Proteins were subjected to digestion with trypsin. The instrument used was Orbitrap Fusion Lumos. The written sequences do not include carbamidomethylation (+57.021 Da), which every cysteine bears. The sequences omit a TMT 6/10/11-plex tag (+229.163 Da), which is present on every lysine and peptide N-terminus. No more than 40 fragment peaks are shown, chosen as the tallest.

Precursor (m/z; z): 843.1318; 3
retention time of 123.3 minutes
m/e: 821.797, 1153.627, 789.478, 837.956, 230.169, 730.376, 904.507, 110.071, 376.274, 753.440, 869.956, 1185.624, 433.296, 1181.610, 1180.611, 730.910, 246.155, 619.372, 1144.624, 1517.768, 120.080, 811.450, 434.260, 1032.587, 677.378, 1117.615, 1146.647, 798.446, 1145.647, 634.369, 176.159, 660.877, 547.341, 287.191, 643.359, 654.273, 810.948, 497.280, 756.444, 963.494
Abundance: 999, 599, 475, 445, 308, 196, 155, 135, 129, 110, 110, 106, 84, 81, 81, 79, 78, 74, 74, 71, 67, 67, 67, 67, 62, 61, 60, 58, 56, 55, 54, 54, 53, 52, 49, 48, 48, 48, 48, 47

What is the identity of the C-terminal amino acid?
Residue: lysine (K).

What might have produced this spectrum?
GFLSAEEKGM(ox)VN(deam)GLWGK (confidence 0.99)

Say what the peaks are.
mz,ion
821.797,precursor-CH4SO^3+
789.478,y5
230.169,intact tag
904.507,y6
376.274,y1
869.956,b12^2+
433.296,y2
619.372,y3
120.080,F immonium
434.260,b2
634.369,b4
660.877,b8^2+
547.341,b3
287.191,b1
963.494,b7

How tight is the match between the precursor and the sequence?
The error is -1.0 ppm, given a calculated m/z of 843.1326.

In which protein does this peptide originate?
Globin A1 (GLNA1, M3WVZ4), residues 2 to 18.

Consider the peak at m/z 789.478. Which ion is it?
Assignment for m/z 789.478: y5, i.e. the last 5 residues (GLWGK), charge 1+.